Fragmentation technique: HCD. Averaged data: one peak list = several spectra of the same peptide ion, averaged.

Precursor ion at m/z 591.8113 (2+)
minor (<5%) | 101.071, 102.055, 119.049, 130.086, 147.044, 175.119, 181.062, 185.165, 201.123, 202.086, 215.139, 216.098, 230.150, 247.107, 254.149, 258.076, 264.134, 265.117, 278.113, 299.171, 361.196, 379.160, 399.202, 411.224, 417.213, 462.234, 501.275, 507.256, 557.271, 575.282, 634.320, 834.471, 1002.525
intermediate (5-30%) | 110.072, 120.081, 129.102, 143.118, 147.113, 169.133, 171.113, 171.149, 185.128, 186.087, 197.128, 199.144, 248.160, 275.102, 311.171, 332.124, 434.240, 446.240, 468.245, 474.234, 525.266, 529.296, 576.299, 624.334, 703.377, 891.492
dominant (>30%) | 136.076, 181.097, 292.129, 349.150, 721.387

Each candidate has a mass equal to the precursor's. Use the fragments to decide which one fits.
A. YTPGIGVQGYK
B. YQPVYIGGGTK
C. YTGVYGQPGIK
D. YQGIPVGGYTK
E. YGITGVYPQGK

D
Matched b and y ion counts: 3 for A, 5 for B, 2 for C, 13 for D and 1 for E.

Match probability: 99%
Ion assignments: 101.071 is immonium Q | 129.102 is y1-H2O | 130.086 is y1-NH3 | 136.076 is immonium Y | 143.118 is internal GI-CO | 147.113 is y1 | 169.133 is internal PV-CO | 171.113 is internal GI | 186.087 is internal QG | 197.128 is internal PV | 230.150 is y2-H2O | 247.107 is internal YT-H2O | 248.160 is y2 | 254.149 is internal PVG | 264.134 is a2 | 265.117 is internal YT | 275.102 is b2-NH3 | 278.113 is internal GGY | 292.129 is b2 | 299.171 is internal QGI | 311.171 is internal PVGG | 332.124 is b3-NH3 | 349.150 is b3 | 361.196 is y7^2 | 379.160 is internal GGYT | 411.224 is y3 | 434.240 is a4 | 462.234 is b4 | 468.245 is y4 | 474.234 is internal PVGGY | 501.275 is y10-H2O^2 | 507.256 is y5-H2O | 525.266 is y5 | 575.282 is internal PVGGYT | 624.334 is y6 | 703.377 is y7-H2O | 721.387 is y7 | 834.471 is y8 | 891.492 is y9 | 1002.525 is y10-NH3